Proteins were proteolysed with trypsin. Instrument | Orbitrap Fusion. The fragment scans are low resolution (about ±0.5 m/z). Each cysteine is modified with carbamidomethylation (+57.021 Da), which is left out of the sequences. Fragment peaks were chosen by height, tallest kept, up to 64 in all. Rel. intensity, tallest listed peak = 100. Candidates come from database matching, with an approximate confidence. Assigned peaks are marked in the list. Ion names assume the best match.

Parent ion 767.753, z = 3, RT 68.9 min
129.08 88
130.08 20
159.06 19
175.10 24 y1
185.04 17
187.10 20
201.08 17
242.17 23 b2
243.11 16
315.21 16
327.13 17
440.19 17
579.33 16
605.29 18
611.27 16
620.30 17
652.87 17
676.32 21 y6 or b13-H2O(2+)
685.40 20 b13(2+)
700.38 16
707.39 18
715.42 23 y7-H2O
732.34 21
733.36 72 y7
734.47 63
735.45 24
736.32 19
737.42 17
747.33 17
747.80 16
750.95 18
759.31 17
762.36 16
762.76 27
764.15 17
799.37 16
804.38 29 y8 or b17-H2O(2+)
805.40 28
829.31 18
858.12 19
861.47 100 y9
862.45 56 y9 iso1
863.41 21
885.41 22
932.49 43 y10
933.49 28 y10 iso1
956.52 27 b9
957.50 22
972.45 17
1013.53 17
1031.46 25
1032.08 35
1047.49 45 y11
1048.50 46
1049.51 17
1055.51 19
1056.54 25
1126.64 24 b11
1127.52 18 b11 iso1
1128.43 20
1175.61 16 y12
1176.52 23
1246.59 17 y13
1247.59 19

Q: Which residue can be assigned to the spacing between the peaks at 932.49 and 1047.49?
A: Measured gap 115.00 versus residue mass 115.03: a match to aspartate (D).

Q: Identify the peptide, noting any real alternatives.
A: IKPGGDIFQVAQDAGAGGLAFIR
Estimated confidence: confident